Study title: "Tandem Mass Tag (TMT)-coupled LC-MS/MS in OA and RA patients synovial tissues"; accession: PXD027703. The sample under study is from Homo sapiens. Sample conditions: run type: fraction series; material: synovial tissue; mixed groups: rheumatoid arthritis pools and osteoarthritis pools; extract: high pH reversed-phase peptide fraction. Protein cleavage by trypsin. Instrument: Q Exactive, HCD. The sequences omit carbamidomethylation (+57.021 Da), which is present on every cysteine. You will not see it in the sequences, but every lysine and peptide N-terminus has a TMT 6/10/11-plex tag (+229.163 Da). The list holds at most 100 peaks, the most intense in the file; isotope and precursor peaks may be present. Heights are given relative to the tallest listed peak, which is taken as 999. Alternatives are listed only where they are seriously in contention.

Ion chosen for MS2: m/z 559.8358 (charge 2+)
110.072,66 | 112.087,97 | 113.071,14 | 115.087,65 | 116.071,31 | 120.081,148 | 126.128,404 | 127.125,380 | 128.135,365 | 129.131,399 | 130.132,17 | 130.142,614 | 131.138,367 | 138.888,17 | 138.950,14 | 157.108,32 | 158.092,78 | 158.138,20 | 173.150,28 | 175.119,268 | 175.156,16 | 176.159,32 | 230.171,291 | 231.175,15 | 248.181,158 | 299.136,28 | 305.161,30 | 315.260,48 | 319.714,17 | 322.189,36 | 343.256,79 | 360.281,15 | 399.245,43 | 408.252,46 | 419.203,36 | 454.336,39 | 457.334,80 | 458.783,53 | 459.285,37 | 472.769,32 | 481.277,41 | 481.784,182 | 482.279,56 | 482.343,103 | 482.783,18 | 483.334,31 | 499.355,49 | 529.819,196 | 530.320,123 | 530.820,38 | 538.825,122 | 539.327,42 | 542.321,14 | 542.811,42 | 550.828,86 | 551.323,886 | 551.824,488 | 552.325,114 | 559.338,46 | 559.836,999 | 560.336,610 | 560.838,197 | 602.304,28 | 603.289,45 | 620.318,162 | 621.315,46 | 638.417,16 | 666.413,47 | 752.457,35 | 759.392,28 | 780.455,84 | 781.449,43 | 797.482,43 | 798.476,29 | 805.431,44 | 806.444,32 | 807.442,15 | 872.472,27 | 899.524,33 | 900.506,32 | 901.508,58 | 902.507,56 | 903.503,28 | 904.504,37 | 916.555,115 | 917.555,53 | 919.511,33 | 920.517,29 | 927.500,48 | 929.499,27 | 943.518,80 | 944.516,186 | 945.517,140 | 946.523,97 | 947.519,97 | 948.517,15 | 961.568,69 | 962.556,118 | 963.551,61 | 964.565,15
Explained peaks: {"175.119": "y1 +R", "322.189": "y2 +F", "620.318": "y5 +PSN", "343.256": "b1 +L", "499.355": "b2 +R", "797.482": "b5 +PSN", "399.245": "b5(2+)", "157.108": "y1-18", "158.092": "y1-17", "305.161": "y2-17", "419.203": "y3-17", "602.304": "y5-18", "603.289": "y5-17", "759.392": "y6-17", "666.413": "b4-17", "780.455": "b5-17", "315.260": "a1", "550.828": "p-18(2+)", "551.323": "p-17(2+)", "559.836": "p(2+)", "299.136": "internal PSN", "112.087": "imm(R-17)", "120.081": "imm(F)", "230.171": "whole tag", "126.128": "tag reporter", "127.125": "tag reporter", "128.135": "tag reporter", "129.131": "tag reporter", "130.132": "tag reporter", "130.142": "tag reporter", "131.138": "tag reporter", "231.175": "whole tag 13C", "551.824": "p-17(2+) 13C", "552.325": "p-17(2+) 13C2", "560.336": "p(2+) 13C", "560.838": "p(2+) 13C2"}
Top candidate: LRPSNFR 80%
Measured neutral mass: 1117.657 Da